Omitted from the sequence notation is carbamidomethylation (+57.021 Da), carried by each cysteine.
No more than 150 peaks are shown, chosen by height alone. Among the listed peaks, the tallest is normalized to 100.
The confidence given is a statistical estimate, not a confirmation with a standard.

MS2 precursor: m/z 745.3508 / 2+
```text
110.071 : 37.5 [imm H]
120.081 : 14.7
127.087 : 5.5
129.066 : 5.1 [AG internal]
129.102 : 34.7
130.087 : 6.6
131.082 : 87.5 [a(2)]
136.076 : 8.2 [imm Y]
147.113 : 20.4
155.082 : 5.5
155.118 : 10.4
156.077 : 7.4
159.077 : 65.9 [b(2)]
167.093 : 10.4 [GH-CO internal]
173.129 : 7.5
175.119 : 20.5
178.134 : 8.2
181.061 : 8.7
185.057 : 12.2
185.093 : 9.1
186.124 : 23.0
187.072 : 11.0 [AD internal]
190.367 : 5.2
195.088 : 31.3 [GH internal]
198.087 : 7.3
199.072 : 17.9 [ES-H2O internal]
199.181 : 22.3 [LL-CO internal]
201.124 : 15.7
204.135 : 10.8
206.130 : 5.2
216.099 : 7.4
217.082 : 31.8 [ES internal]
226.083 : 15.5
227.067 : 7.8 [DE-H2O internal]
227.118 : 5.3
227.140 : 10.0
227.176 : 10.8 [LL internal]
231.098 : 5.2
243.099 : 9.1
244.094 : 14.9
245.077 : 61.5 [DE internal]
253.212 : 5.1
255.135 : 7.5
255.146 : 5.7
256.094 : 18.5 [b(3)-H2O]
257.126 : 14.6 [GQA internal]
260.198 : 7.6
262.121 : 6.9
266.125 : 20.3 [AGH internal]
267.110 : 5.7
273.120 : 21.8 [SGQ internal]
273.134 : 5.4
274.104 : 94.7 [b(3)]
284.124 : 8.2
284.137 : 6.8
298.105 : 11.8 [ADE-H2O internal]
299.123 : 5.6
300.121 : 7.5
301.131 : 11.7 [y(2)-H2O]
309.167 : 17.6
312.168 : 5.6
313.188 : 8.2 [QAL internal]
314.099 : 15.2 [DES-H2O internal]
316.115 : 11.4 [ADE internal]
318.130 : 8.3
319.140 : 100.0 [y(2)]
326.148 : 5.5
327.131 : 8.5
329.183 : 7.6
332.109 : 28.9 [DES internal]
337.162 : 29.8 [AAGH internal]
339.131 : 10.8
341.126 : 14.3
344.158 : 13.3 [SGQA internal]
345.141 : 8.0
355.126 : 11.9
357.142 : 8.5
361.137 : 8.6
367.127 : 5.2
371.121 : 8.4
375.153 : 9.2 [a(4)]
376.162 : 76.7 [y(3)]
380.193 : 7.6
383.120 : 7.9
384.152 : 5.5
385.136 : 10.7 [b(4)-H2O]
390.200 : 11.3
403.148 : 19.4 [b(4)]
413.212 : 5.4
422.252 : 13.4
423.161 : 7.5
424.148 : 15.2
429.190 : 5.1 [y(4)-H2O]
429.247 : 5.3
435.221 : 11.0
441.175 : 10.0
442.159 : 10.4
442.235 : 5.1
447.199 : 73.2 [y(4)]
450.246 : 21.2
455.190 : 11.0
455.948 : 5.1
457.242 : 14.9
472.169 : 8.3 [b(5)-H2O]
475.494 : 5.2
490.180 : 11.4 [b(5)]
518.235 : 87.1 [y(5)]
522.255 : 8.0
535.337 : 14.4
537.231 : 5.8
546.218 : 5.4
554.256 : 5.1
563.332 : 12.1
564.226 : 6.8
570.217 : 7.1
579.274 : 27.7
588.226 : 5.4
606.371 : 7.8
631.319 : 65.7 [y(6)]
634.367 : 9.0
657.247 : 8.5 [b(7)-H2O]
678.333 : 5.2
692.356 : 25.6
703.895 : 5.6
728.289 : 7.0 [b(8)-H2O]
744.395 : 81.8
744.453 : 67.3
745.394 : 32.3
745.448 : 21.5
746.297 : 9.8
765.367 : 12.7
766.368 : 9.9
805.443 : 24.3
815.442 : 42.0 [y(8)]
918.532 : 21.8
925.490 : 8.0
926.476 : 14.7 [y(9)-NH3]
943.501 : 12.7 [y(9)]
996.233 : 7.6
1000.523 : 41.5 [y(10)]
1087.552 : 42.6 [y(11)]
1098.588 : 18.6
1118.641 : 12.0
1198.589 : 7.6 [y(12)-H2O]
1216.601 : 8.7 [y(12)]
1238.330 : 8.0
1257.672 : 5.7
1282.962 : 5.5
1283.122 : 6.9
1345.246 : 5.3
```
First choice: SADESGQALLAAGHY, probability 99%
Molecular formula: C63H96N18O24
Protein: Spectrin alpha chain, non-erythrocytic 1 (SPTAN1, Q13813)
Precursor neutral mass: 1488.687 Da
Residues the ladder does not order: S1-A2, A8-L9, H14-Y15

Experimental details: Organism: Homo sapiens. Conditions of this sample: clinical group: histologically normal; time: adult; material: frontal cortex; extract: SDS-PAGE gel protein fractionation; method: gel fractionation, LTQ Orbitrap Elite; fraction: 02. Fragmentation = HCD.